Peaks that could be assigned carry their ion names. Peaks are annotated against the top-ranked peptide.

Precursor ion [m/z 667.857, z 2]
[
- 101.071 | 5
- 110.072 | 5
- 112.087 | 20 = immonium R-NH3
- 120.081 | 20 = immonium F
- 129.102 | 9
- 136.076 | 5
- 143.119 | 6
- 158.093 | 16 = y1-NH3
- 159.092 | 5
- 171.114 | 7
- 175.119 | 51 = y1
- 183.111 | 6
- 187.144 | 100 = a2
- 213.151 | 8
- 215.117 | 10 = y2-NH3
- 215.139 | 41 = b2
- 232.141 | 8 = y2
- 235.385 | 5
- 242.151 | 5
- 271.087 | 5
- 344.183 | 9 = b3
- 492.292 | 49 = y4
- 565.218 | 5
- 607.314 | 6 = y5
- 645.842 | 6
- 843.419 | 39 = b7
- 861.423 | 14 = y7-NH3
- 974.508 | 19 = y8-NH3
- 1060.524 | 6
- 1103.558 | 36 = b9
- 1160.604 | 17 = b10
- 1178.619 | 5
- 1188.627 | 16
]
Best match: TLELDRDLFGR (confident)
Formula: C58H95N17O19
Bond coverage: 6 of 10
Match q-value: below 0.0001
Measured neutral mass: 1333.699 Da

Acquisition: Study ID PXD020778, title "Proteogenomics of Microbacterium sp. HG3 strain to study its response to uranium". The sample was obtained from Microbacterium sp. Sample conditions: strain: HG3. The enzyme used for digestion was trypsin. The experiment used Q Exactive HF as its mass spectrometer.